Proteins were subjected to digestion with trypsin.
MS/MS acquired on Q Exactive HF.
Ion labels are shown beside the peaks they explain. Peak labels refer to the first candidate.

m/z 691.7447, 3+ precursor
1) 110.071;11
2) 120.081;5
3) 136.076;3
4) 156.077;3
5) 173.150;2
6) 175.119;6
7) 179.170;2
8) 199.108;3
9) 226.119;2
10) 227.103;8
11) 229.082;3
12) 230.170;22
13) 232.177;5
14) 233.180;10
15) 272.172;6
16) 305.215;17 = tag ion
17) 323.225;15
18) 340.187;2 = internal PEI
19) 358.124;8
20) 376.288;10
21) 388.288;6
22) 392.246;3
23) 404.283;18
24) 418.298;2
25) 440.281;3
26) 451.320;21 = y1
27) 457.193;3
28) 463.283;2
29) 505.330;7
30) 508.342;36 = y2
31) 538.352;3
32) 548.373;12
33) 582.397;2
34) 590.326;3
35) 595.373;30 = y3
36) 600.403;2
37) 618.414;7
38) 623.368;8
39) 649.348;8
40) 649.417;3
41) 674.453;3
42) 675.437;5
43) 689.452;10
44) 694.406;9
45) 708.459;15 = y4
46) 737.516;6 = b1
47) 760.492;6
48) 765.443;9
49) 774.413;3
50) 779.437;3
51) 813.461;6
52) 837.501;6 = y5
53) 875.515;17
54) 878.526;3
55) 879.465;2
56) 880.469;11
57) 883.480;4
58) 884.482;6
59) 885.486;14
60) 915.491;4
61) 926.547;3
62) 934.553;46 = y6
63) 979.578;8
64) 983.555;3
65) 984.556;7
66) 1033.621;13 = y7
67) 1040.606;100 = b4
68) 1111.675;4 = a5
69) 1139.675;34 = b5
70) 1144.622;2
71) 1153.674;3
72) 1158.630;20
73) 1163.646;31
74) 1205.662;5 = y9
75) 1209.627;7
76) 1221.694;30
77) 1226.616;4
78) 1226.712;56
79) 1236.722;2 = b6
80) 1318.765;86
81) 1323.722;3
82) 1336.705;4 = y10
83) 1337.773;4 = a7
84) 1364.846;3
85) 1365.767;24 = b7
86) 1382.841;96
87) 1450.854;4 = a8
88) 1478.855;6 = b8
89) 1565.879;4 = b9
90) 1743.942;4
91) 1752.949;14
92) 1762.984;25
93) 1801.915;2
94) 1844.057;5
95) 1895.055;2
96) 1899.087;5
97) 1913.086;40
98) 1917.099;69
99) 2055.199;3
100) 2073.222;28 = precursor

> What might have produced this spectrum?
[TMTpro]-K[TMTpro]MGDVPEISGK[TMTpro]
Confidence: 99%

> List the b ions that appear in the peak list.
b1, b4, b5, b6, b7, b8 and b9.

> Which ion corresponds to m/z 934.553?
The peak at m/z 934.553 comes from y6, that is, the last 6 residues (PEISGK), charge 1+.